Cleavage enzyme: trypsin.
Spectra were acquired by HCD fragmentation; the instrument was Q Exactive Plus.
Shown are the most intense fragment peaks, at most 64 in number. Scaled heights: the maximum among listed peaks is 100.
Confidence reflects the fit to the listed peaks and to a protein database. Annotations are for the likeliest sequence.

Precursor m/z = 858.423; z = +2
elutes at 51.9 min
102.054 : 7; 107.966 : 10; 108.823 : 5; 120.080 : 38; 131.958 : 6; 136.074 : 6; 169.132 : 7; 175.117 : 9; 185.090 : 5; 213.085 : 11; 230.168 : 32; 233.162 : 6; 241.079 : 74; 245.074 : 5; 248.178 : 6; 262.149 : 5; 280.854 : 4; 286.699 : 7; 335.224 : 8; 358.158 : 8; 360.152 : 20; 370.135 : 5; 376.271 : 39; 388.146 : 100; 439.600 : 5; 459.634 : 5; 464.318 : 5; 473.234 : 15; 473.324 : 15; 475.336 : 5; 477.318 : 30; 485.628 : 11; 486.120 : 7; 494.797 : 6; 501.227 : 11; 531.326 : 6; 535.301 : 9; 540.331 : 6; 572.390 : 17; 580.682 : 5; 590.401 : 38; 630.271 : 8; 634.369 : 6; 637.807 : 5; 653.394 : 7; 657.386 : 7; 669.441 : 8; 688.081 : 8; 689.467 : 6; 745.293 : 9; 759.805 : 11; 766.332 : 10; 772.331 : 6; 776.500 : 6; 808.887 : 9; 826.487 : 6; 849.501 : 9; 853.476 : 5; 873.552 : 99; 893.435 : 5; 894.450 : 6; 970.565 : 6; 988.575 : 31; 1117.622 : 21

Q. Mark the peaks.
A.
| m/z | ion |
|---|---|
| 102.054 | imm. E |
| 120.080 | imm. F |
| 185.090 | int PS |
| 213.085 | int DP |
| 230.168 | tag ion |
| 241.079 | b2-H3PO4 |
| 245.074 | int ED |
| 358.158 | int LED |
| 376.271 | y1 |
| 388.146 | b3-H3PO4 |
| 477.318 | y2 |
| 486.120 | b3 |
| 494.797 | y7 2+ |
| 501.227 | b4-H3PO4 |
| 572.390 | y3-H2O |
| 590.401 | y3 |
| 630.271 | b5-H3PO4 |
| 689.467 | y4 |
| 745.293 | b6-H3PO4 |
| 776.500 | y5 |
| 873.552 | y6 |
| 970.565 | y7-H2O |
| 988.575 | y7 |
| 1117.622 | y8 |

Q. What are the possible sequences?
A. (ac)-S(ph)EFLEDPSVLTK(tmt)
Certainty: 99%